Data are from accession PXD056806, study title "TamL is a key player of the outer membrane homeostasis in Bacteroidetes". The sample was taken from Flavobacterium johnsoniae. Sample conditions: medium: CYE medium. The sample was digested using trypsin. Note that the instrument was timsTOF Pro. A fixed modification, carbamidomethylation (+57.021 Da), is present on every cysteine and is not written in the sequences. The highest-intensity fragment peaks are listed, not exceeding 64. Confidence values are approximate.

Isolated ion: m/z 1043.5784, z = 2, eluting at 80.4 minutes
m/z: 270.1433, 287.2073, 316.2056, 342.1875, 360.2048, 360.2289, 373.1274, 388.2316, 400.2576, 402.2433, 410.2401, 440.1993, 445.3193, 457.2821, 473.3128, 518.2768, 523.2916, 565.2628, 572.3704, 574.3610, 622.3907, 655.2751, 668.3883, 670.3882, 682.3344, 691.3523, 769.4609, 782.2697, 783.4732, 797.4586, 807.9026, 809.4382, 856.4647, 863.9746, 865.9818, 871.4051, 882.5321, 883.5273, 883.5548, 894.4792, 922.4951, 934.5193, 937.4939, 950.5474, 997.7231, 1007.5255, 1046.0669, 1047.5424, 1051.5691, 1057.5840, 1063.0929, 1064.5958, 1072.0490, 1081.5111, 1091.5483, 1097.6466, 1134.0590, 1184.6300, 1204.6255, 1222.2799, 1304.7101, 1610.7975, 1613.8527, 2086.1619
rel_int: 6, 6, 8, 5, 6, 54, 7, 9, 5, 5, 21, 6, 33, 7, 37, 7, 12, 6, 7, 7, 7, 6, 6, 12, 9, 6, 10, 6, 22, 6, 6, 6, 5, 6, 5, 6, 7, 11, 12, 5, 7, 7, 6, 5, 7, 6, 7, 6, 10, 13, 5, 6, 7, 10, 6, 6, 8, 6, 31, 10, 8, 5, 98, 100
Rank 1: VIFIPNVVPGDVVDVQTFK (prob. 0.90)
PTMs: none | Chemical formula: C99H156N22O27 | Calculated monoisotopic mass: 2085.1510 Da | Bond coverage: 6 of 18 | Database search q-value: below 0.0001 | Measured neutral mass: 2085.142 Da | Order not fixed by the main ion series: V1-I2, P5-V7, P9-V15, Q16-K19
Peak identities: 523.29: y4, 1204.63: y11, 1613.85: y15, 863.97: y16^2, 937.49: y17^2, 360.23: b3, 473.31: b4, 783.47: b7, 882.53: b8, 445.32: a4, 2086.16: precursor, 410.24: int(PNVV)